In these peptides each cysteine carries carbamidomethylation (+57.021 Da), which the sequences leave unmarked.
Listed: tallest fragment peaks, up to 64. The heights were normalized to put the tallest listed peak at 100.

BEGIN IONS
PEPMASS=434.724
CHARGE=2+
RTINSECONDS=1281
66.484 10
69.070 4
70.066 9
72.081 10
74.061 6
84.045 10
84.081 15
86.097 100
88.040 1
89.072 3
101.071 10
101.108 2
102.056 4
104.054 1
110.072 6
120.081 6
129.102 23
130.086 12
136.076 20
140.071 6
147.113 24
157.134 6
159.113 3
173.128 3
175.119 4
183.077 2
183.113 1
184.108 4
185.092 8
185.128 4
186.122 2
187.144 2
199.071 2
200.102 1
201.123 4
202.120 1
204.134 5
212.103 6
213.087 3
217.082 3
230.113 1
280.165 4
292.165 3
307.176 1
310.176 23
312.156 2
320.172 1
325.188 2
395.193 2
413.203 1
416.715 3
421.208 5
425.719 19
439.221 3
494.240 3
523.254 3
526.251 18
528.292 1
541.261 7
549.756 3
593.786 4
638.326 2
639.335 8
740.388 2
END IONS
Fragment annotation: y1 +K = 147.113; y2 +Y = 310.176; y3 +E = 439.221; y4 +S = 526.251; y5 +L = 639.335; y5^2 = 320.172; y6 +T = 740.388; b2 +QT = 230.113; y1-H2O = 129.102; y1-NH3 = 130.086; y2-H2O = 292.165; y3-H2O = 421.208; b2-H2O = 212.103; b2-NH3 = 213.087; b3-H2O = 325.188; b4-NH3 = 413.203; b5-H2O = 541.261; a1 = 101.071; a2 = 202.120; parent-H2O^2 = 425.719; internal-LS-CO = 173.128; internal-LS-H2O = 183.113; internal-SE-H2O = 199.071; internal-LS = 201.123; internal-SE = 217.082; immonium T = 74.061; immonium E-H2O = 84.045; immonium K-NH3 = 84.081; immonium L/I = 86.097; immonium K = 101.108; immonium E = 102.056; immonium Y = 136.076
Suggested sequence: QTLSEYK - almost certain
PTMs: none; Calculated mass: 867.4338 Da; Cleavages seen: 6 of 6; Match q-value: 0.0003; Protein: Ankyrin repeat protein 1 (GL50803_0041212, A0A644EYT1); Residues: 282-288; Organism: Giardia intestinalis; Precursor neutral mass: 867.433 Da

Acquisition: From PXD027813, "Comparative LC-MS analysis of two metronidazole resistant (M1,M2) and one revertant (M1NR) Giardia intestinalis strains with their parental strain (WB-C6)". Origin (species): Giardia lamblia ATCC 50803. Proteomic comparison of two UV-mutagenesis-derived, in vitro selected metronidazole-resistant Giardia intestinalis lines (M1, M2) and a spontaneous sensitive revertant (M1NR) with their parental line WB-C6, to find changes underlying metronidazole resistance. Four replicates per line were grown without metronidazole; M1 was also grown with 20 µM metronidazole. Trophozoites grown to 80% confluence in TYI-S-33, PBS-washed pellets lysed in octyl glucopyranoside/6 M urea, reduced, alkylated, on-filter trypsin digest; label-free 150 min C18 reversed-phase gradient on Q Exactive Plus Orbitrap. Conditions of this sample: material: trophozoite cells; medium: TYI-S-33; strain: WB-C6; genotype: parental, metronidazole sensitive. Digestion was done with trypsin. Acquisition details: instrument Q Exactive Plus, fragmentation HCD.